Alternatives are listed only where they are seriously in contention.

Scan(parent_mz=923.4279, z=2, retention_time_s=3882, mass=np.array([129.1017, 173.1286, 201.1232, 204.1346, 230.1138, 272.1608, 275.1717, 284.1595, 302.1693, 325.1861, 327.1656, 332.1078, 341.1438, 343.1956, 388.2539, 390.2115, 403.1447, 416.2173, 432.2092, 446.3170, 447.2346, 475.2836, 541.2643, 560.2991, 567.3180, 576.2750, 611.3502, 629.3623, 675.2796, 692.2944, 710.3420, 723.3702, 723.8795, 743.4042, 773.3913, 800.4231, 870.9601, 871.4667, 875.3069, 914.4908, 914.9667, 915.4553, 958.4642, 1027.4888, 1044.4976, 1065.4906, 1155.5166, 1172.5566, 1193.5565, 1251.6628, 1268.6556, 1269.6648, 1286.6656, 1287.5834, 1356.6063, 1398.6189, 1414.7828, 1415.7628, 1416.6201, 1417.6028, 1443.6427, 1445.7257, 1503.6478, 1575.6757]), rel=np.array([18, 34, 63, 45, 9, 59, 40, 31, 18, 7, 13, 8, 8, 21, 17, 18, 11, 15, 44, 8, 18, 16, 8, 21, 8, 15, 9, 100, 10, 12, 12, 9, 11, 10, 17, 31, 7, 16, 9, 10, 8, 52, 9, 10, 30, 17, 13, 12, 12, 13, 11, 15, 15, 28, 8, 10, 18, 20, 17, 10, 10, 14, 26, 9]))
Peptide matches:
  SLAASEDQEN[+0.9840]GNPGSLAGK | secure
Modified residues: deamidation on N10 | Molecular formula: C74H120N22O33 | Matched intensity: 57% | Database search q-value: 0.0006
Marked peaks:
  204.1346 y2+
  275.1717 y3+
  388.2539 y4+
  475.2836 y5+
  629.3623 y7+
  743.4042 y8+
  800.4231 y9+
  915.4553 y10+
  1044.4976 y11+
  1172.5566 y12+
  1287.5834 y13+
  1416.6201 y14+
  1503.6478 y15+
  201.1232 b2+
  272.1608 b3+
  343.1956 b4+
  129.1017 y1-H2O+
  611.3502 y7-H2O+
  1155.5166 y12-NH3+
  1398.6189 y14-H2O+
  325.1861 b4-H2O+
  541.2643 b6-H2O+
  173.1286 a2+
  230.1138 internal AAS
  332.1078 internal SED
  403.1447 internal ASED

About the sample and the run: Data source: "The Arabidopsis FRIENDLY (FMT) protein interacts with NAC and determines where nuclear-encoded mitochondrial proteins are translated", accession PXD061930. This one is from Arabidopsis thaliana. Experimental condition: material: seedlings; time: 8 days growth, 6 h biotin labelling; medium: liquid medium; extract: streptavidin-purified biotinylated proteins, on-bead trypsin digest. Enzyme used for proteolysis: trypsin. MS used: Q Exactive Plus.